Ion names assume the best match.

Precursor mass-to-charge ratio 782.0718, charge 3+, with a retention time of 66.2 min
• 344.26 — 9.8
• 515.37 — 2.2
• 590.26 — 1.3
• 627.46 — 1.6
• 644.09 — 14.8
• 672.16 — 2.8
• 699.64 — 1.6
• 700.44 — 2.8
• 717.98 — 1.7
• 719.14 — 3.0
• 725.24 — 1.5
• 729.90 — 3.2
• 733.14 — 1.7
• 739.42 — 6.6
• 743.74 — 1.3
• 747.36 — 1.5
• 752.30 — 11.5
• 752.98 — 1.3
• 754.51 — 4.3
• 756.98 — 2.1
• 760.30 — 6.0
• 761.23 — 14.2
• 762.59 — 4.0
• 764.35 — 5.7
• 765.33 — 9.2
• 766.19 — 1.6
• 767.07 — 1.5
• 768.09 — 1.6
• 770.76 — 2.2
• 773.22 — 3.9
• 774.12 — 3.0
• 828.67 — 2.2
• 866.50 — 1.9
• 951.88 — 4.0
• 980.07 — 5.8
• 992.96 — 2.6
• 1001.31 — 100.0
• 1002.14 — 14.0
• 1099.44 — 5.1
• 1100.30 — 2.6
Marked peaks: 344.26: y3 +PVE, 765.33: y14(2+), 770.76: b13(2+), 1001.31: b8 or b17(2+)
Best hit: [Carbamyl]-YRKVKPVSNVQPTDDMVPVE
Assignment confidence: doubtful, 30%

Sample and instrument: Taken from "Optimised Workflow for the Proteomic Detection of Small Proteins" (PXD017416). Sample from Bacillus subtilis subsp. subtilis str. 168. Conditions of this sample: strain: 168 trp+; material: cells; extract: Lys-C digest; method: LTQ Orbitrap Elite, CID. The technique used to fragment the peptides was CID. Fragment tolerance: 0.5 m/z.